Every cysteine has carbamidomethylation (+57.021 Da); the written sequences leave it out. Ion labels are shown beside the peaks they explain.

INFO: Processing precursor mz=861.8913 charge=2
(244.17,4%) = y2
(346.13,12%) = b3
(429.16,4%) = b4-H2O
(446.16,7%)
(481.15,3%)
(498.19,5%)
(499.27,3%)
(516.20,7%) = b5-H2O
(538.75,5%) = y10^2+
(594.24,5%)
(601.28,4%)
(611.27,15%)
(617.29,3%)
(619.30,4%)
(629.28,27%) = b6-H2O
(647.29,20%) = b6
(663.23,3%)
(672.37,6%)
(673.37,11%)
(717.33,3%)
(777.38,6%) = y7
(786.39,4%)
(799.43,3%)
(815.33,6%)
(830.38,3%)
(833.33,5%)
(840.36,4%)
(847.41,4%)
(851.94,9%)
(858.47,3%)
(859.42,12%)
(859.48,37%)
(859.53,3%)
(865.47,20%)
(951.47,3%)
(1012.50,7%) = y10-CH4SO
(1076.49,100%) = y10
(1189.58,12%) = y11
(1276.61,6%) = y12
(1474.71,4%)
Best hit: TEDTSLPDSSAEM(+15.99)VPK
Posterior probability: 90%
Modifications: oxidation on M13
Calculated mass: 1721.7666 Da
Error: +0.9 ppm
Intensity explained: 53%
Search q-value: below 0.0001
Order taken from the database: T1-D3, P7-S9, S10-V14, P15-K16

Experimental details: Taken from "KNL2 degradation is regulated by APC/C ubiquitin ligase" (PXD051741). Organism(s): Arabidopsis thaliana. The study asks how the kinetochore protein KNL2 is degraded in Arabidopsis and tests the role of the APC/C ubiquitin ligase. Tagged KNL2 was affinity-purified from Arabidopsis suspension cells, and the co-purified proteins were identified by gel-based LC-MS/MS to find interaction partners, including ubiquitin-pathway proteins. GS-tagged KNL2 was affinity-purified on IgG magnetic beads from PSB-D cell extracts, separated by SDS-PAGE, and the gel lanes were sliced and digested in-gel with trypsin. Peptides were run on a C18 nanoLC coupled to a maXis plus UHR-QTOF with DDA and CID. Sample conditions: extract: IgG bead affinity purification, in-gel tryptic digest. Digestion protease: trypsin. For these measurements the instrument was maXis.